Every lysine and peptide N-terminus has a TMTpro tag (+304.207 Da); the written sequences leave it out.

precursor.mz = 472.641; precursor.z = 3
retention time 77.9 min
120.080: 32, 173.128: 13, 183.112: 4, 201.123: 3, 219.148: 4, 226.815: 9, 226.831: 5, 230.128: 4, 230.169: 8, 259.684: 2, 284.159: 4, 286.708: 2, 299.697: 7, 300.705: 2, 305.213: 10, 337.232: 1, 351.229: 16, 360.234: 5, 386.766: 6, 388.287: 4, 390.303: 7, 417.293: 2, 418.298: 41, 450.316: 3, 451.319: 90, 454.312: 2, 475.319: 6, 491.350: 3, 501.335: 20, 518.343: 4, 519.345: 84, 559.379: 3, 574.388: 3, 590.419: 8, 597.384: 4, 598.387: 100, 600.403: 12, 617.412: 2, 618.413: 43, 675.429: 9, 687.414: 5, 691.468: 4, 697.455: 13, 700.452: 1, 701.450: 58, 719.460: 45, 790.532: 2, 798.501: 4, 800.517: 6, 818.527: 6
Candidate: LTVTVFK [about even, 50%]; else ITVTVFK [about even, 50%]
Observed mass: 1414.901 Da
Identified fragments, assuming the first: y1 at 451.319 | y2 at 598.387 | y2++ at 299.697 | y3 at 697.455 | y4 at 798.501 | b1 at 418.298 | b2 at 519.345 | b3 at 618.413 | b4 at 719.460 | b5 at 818.527 | b2-H2O at 501.335 | b3-H2O at 600.403 | b4-H2O at 701.450 | b5-H2O at 800.517 | a1 at 390.303 | a2 at 491.350 | a3 at 590.419 | a4 at 691.468 | a5 at 790.532 | TV-CO internal at 173.128 | TV-H2O internal at 183.112 | TV internal at 201.123 | imm F at 120.080 | intact tag at 305.213

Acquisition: The proteins were cleaved with trypsin. Instrument = Orbitrap Fusion Lumos.